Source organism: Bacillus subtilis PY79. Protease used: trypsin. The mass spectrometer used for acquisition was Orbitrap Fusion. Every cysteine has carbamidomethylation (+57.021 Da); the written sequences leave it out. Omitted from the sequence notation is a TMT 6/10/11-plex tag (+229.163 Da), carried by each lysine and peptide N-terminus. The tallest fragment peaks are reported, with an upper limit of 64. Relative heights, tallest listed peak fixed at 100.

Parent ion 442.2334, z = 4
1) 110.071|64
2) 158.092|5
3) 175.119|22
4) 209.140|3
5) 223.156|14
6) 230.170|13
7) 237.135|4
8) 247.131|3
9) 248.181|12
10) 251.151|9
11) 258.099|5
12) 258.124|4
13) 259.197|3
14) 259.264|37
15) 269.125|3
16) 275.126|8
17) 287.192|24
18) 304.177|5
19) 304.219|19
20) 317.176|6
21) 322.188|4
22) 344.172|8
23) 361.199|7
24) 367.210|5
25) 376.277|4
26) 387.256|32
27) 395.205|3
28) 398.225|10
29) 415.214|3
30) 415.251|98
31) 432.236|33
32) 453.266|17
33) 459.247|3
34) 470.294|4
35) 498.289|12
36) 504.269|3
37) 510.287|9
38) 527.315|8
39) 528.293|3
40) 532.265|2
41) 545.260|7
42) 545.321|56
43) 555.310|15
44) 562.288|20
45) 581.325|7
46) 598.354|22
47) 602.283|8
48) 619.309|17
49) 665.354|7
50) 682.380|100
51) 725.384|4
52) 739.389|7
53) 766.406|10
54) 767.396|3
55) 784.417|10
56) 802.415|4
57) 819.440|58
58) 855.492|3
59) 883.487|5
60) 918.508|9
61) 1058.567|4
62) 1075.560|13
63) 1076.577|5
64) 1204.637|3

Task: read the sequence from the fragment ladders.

The precursor, m/z 442.2334 with charge state 4+, has neutral mass 1764.904 Da.

The y ions, taken from the C-terminus, build up from water plus a proton (19.018):
y1 175.119: +156.101 = R
y2 361.199: +186.080 = W
y3 432.236: +71.037 = A
y4 545.321: +113.085 = L/I
y5 682.380: +137.059 = H
y6 819.440: +137.060 = H
y7 918.508: +99.068 = V
y9 1076.577: +158.069 = a gap, perhaps A + S, or G + T
y 1204.637: +128.060 = a gap, perhaps Q, or A + G
Step from the last y ion to MH+: 561.27 = a gap, left open

b series read N-terminus first; origin at a proton (1.007):
b1 287.192: +286.185 = G with the terminal +229.16
b2 415.251: +128.059 = Q
b3 562.288: +147.037 = M(+15.99)
b4 619.309: +57.021 = G

From b 619.309, y 1076.577 and the neutral mass: 71.03 = A

Result: GQM(+15.99)GA<158.069>VHHLAWR, incomplete where a mass is shown. Leu and Ile weigh the same, so both are written L.

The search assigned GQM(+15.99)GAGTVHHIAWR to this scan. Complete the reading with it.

GT accounts for the 158.069 gap (calc. 158.069).
The whole peptide comes to 1764.904 Da, against 1764.904 measured.

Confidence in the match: firm, 99%
Matched peaks:
ion	m/z
y1	175.119
y2	361.199
y3	432.236
y4	545.321
y5	682.380
y6	819.440
y7	918.508
y8²⁺	510.287
y9	1076.577
y11	1204.637
b1	287.192
b2	415.251
b3	562.288
b4	619.309
y1-NH3	158.092
y2-NH3	344.172
y3-NH3	415.214
y4-NH3	528.293
y5-NH3	665.354
y6-NH3	802.415
y9-H2O	1058.567
b2-NH3	398.225
b3-CH4SO	498.289
b3-NH3	545.260
b4-CH4SO	555.310
b4-NH3	602.283
b7-CH4SO	784.417
b8-CH4SO	883.487
a1	259.197
a2	387.256
int VH-CO	209.140
int HI-CO	223.156
int VH	237.135
int HH-CO	247.131
int HI	251.151
int AW	258.124
int HH	275.126
int HIA	322.188
int GTVH	395.205
int HHIA	459.247
imm H	110.071
tag ion	230.170